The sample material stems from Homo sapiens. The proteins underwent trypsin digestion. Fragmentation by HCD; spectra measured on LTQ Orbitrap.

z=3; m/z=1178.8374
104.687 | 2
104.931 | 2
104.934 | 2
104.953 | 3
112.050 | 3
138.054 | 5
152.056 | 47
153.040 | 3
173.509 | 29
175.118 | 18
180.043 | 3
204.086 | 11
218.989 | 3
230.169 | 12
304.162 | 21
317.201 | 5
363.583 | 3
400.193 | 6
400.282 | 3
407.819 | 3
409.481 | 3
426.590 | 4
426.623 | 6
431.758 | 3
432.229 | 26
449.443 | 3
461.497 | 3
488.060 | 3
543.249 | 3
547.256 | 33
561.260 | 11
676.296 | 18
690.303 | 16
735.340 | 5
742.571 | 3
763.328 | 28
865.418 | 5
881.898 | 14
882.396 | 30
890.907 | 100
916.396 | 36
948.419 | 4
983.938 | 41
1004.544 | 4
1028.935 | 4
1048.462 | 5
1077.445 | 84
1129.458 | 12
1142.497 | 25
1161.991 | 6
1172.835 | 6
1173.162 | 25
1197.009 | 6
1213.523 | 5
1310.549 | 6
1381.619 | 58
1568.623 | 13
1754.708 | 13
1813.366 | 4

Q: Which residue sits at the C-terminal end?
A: The residue is arginine (R).

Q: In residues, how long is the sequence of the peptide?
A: Length: 31 residues.

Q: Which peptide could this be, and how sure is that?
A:
  (+229.16)-SDDESPSTSSGSSDADQRDPAAPEPEEQEER (near certain)

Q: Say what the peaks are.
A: y1 at 175.118, y2 at 304.162, y4 at 561.260, y5 at 690.303, y7 at 916.396, y9 at 1142.497, y10 at 1213.523, y12 at 1381.619, y15(2+) at 890.907, y16(2+) at 948.419, y17(2+) at 983.938, b1 at 317.201, b2 at 432.229, b3 at 547.256, b4 at 676.296, b5 at 763.328, b8 at 1048.462, b14 at 1568.623, b16 at 1754.708, b19(2+) at 1077.445, b22(2+) at 1197.009, y4-18 at 543.249, y15-18(2+) at 881.898, y15-17(2+) at 882.396, p-18(3+) at 1172.835, p-17(3+) at 1173.162, int DQR at 400.193, intact tag at 230.169

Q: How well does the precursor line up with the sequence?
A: -2.4 ppm, based on a calculated m/z of 1178.8402.

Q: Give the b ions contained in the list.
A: b1, b2, b3, b4, b5, b8, b14, b16, b19 and b22.